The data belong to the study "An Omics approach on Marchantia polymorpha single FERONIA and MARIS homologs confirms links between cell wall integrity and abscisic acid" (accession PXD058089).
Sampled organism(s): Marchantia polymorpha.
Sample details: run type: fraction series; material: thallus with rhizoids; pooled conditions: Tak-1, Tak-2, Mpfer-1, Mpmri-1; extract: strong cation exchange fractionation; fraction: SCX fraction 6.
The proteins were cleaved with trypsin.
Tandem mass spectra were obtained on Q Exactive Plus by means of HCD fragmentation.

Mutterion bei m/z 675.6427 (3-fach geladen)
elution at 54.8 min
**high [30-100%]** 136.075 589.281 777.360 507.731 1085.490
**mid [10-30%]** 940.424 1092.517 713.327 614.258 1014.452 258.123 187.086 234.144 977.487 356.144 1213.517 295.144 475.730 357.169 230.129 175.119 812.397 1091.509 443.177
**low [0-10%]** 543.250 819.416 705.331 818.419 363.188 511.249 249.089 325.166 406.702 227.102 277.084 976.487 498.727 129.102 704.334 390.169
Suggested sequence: M(+15.99)ELSHVVSDAYTSPEESK - 99%
Formula: C85H133N21O34S; Backbone bonds with an ion: 11 of 17; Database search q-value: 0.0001
Peak identities:
- y2, 234.144
- y3, 363.188
- y5, 589.281
- y5^2, 295.144
- y7, 777.360
- y8, 940.424
- y11, 1213.517
- b2, 277.084
- b3, 390.169
- b5, 614.258
- b6, 713.327
- b6^2, 357.169
- b7, 812.397
- b7^2, 406.702
- b9, 1014.452
- b9^2, 507.731
- b10, 1085.490
- b10^2, 543.250
- y1-H2O, 129.102
- b9-H2O^2, 498.727
- a2, 249.089
- int(PE), 227.102
- int(PEE), 356.144
- int(SPEE), 443.177
- Imm-Y, 136.075